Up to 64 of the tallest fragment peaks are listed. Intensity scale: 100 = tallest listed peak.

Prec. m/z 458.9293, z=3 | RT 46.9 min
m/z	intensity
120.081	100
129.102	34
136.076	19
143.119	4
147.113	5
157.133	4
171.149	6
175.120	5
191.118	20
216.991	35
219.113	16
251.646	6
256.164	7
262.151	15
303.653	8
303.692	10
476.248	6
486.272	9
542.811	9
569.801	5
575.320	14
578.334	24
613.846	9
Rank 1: FAALVVVGDRNGR selected as M+1
Match confidence: 65%
Alternatives: MKAAVSIVVVDSR, probability 20%
Another sequence also explains some of the peaks.
Fragment annotation (top candidate):
120.081 immonium F
175.120 y1
191.118 a2
219.113 b2
251.646 y4^2+
256.164 int(AAL)
262.151 a3
486.272 y9^2+
542.811 y10^2+
578.334 y11^2+
613.846 y12^2+

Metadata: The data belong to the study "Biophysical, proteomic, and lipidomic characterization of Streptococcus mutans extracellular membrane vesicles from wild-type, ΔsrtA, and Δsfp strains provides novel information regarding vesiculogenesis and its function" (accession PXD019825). The sample was prepared from Streptococcus mutans serotype C. Recorded for this sample: material: cytoplasmic membrane; medium: Terleckyj defined medium; genotype: wild type. Enzyme used for proteolysis: trypsin. Instrument of acquisition: Q Exactive HF.